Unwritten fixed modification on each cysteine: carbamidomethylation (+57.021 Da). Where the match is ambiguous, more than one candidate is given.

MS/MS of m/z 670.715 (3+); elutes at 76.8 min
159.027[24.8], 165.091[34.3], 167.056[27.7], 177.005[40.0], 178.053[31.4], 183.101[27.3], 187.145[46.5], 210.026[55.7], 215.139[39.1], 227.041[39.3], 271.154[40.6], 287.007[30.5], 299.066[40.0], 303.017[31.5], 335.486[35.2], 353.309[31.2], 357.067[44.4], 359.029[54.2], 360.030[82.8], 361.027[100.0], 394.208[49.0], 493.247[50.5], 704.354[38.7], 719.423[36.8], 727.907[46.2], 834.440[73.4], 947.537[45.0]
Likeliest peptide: TLQTLPPAQLLDILSQMK
Est. probability: 90%
Explained intensity: 28%
Bonds covered: 5 of 17
Species: Gibberella zeae
Labelled peaks:
| m/z | ion |
|---|---|
| 493.247 | y4 |
| 719.423 | y6 |
| 834.440 | y7 |
| 947.537 | y8 |
| 215.139 | b2 |
| 187.145 | a2 |
| 394.208 | int. PPAQ |

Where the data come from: Species: Fusarium graminearum. The sample: extract: stress granule-enriched fraction. Digested with trypsin. Instrument: Q Exactive.